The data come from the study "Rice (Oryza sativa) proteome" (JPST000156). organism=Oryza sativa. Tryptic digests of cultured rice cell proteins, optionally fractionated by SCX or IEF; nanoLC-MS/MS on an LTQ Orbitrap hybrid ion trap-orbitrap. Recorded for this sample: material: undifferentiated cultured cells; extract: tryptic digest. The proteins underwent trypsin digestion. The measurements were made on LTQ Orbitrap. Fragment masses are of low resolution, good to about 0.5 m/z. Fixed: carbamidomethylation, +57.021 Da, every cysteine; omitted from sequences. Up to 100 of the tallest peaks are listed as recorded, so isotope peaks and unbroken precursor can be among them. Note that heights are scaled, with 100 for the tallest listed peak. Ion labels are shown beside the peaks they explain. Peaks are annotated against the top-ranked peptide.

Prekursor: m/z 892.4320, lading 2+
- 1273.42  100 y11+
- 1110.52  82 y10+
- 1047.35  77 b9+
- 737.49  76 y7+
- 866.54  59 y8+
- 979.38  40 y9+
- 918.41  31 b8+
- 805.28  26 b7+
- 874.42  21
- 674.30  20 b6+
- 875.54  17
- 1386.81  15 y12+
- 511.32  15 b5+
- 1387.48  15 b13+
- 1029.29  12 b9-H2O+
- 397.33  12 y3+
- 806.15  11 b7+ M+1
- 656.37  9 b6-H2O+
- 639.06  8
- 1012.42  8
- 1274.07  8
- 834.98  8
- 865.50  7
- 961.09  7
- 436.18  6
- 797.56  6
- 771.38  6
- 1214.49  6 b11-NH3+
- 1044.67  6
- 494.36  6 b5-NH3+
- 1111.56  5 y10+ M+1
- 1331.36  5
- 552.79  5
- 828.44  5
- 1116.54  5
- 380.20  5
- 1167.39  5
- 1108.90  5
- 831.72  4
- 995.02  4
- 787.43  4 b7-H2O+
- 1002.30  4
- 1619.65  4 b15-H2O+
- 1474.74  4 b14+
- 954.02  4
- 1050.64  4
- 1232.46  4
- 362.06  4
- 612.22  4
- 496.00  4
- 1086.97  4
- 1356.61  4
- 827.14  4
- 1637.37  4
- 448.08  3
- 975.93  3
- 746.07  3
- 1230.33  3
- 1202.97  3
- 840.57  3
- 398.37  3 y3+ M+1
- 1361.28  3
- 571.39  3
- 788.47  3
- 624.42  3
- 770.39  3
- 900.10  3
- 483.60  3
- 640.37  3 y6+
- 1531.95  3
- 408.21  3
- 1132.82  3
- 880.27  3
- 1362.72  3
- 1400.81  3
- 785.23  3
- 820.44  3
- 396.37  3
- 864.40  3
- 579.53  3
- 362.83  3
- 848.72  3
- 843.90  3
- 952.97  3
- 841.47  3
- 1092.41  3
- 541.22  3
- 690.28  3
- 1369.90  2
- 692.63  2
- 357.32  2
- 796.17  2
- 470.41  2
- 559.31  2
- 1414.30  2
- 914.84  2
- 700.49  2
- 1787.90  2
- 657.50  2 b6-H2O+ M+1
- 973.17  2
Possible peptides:
- DGPQLYMIEPSGVSYK [very strong, 99%]
Modifications: none
Elemental formula: C80H122N18O26S
Cleavages seen: 9 of 15
Organism: Oryza sativa
Precursor neutral mass: 1782.849 Da